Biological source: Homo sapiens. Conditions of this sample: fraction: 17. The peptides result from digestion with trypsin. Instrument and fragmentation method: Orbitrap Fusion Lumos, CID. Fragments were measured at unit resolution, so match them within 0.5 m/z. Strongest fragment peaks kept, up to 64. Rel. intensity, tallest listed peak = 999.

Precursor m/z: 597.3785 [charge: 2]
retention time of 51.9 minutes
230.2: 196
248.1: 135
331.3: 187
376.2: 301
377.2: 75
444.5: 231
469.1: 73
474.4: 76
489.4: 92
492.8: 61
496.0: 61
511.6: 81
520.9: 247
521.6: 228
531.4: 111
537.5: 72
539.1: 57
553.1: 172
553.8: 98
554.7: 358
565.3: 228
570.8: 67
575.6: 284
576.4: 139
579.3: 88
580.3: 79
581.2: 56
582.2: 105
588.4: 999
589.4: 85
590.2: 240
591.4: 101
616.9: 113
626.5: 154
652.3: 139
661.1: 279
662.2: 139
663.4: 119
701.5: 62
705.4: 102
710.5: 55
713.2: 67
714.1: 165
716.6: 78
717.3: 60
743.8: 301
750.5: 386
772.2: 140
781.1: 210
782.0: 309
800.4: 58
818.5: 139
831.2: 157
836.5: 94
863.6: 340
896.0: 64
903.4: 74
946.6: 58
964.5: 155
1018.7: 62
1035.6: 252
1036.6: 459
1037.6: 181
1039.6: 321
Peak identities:
376.2  y1
489.4  y2
750.5  y5
863.6  y6
331.3  b1
444.5  b2
531.4  b3
705.4  b5
818.5  b6
800.4  b6-H2O
588.4  p-H2O(2+)
377.2  y1 13C
Match: [TMT6plex]-TLSSSLK[TMT6plex] [0.99]
Modifications: a TMT 6/10/11-plex tag on the N-terminus and a TMT 6/10/11-plex tag on K7 | Molecular formula: C47[13C]8H98N10[15N]2O16 | Precursor error: -0.7 ppm | Intensity explained: 28% | Cleavages seen: 5 of 6 | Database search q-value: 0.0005 | Protein: Tetratricopeptide repeat protein 12 (TTC12, Q9H892) | Residues: 547-553 | Measured neutral mass: 1192.742 Da | Residues the ladder does not order: none